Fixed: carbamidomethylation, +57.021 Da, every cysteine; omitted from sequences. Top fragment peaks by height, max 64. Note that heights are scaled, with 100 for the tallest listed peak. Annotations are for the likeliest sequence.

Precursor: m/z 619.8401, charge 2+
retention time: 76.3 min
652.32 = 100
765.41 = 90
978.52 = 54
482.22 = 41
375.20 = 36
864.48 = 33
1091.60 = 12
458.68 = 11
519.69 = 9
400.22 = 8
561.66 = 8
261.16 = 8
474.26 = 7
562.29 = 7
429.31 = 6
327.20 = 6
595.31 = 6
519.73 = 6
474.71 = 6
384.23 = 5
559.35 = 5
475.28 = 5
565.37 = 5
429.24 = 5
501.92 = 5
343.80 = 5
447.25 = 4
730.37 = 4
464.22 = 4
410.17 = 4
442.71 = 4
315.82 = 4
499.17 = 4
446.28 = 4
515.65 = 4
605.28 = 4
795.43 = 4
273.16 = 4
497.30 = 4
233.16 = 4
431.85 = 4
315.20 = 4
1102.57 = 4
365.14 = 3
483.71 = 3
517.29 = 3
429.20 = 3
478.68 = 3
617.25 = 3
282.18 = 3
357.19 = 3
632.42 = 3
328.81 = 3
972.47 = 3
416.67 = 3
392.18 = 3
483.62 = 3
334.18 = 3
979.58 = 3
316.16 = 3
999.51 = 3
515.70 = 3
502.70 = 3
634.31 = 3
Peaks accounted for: 482.22 is y_4+; 595.31 is y_5+ +I; 652.32 is y_6+ +G; 765.41 is y_7+ +L; 864.48 is y_8+ +V; 978.52 is y_9+ +N; 1091.60 is y_10+ +L; 261.16 is b_2+ +FL; 375.20 is b_3+ +N; 474.26 is b_4+ +V; 464.22 is y_4-H2O+; 634.31 is y_6-H2O+; 357.19 is b_3-H2O+; 233.16 is a_2+; 446.28 is a_4+; 327.20 is internal-LNV
Proposed peptide: FLNVLGIYDGK (99%)
Chemical formula: C59H91N13O16
Share of listed intensity explained: 66%
Order not shown by the fragments: Y8-K11

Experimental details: The sample analysed here came from Bos taurus. Protease for the digest: trypsin. Instrument = timsTOF.